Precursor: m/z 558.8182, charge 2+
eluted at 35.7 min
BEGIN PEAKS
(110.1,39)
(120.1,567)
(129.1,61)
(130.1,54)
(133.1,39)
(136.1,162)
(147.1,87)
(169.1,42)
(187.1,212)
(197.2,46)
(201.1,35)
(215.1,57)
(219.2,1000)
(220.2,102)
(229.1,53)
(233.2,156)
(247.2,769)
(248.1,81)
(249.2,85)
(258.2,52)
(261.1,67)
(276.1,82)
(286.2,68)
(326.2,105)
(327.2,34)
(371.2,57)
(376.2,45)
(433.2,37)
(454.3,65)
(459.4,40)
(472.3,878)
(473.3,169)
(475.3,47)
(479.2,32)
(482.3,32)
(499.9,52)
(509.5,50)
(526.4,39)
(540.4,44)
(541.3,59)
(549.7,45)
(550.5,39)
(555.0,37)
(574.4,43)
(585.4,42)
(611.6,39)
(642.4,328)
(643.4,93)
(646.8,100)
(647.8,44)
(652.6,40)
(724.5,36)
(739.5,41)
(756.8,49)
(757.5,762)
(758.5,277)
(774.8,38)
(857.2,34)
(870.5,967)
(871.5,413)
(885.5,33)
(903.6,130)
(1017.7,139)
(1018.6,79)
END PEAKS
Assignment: VFIDGIPVEK
Confidence: 99%
Error: -0.7 ppm; Cleavages seen: 8 of 9; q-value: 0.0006; Protein: ABC transporter related (Ccel_0966, B8I968); Protein positions: 60-69; Species: Ruminiclostridium cellulolyticum; Precursor neutral mass: 1115.622 Da; Order not fixed by the main ion series: P7-V8
Peaks accounted for:
* 120.1 = imm(F)
* 129.1 = y1-H2O+
* 147.1 = y1+
* 219.2 = a2+
* 229.1 = b2-H2O+
* 247.2 = b2+
* 258.2 = y2-H2O+
* 276.1 = y2+
* 454.3 = y4-H2O+
* 472.3 = y4+
* 473.3 = y4+ M+1
* 475.3 = b4+
* 509.5 = y9++
* 585.4 = y5+
* 642.4 = y6+
* 643.4 = y6+ M+1
* 724.5 = b7-H2O+
* 739.5 = y7-H2O+
* 757.5 = y7+
* 758.5 = y7+ M+1
* 870.5 = y8+
* 871.5 = y8+ M+1
* 1017.7 = y9+
* 1018.6 = y9+ M+1

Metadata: Recorded for this sample: organism: Ruminiclostridium cellulolyticum + Desulfovibrio vulgaris + Methanospirillum hungatei + Methanosaeta concilii; strain: H10 + Hildenborough + JF-1 + GP6; material: cells (quad-culture cell pellet); medium: modified VM medium with 10 g/L cellulose. The enzyme used for digestion was trypsin. Spectra were acquired by HCD fragmentation; the instrument was LTQ Orbitrap Elite. Low-resolution MS/MS; allow 0.5 m/z on fragment masses.